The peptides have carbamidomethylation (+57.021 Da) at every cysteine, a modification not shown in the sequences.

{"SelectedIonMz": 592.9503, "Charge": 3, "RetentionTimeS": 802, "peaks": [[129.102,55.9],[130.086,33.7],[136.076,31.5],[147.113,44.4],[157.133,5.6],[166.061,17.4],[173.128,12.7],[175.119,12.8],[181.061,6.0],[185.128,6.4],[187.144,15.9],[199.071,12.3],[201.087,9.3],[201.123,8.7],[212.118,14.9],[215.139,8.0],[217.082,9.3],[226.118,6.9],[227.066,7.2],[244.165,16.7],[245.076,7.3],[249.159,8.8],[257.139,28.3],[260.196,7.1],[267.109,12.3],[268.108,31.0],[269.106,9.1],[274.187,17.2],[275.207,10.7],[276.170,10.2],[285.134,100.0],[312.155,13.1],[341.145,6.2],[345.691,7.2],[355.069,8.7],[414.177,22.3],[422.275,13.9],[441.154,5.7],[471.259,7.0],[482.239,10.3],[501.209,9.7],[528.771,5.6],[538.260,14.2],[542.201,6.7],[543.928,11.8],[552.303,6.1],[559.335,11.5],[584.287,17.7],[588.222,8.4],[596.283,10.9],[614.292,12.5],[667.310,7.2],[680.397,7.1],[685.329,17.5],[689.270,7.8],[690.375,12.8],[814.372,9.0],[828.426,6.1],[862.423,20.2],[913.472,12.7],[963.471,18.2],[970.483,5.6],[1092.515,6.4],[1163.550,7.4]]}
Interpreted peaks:
m/z 147.113: y1
m/z 275.207: y2
m/z 422.275: y3
m/z 559.335: y4
m/z 690.375: y5
m/z 345.691: y5 2+
m/z 862.423: y7
m/z 963.471: y8
m/z 482.239: y8 2+
m/z 1092.515: y9
m/z 1163.550: y10
m/z 543.928: y14 3+
m/z 285.134: b2
m/z 414.177: b3
m/z 501.209: b4
m/z 614.292: b5
m/z 685.329: b6
m/z 814.372: b7
m/z 129.102: y1-H2O
m/z 130.086: y1-NH3
m/z 596.283: b5-H2O
m/z 257.139: a2
m/z 157.133: int LA-CO
m/z 173.128: int SL-CO
m/z 185.128: int LA
m/z 199.071: int ES-H2O
m/z 201.087: int AE
m/z 201.123: int SL
m/z 217.082: int ES
m/z 267.109: int HE
m/z 269.106: int MH
m/z 276.170: int FK
m/z 441.154: int GDMH
Putative IDs:
  FHESLAETGDMHFKK, almost certain
Formula: C79H117N21O24S | Precursor neutral mass: 1775.829 Da

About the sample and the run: Digestion protease: trypsin. Mass spectrometer: Q Exactive. Fragmentation method: HCD.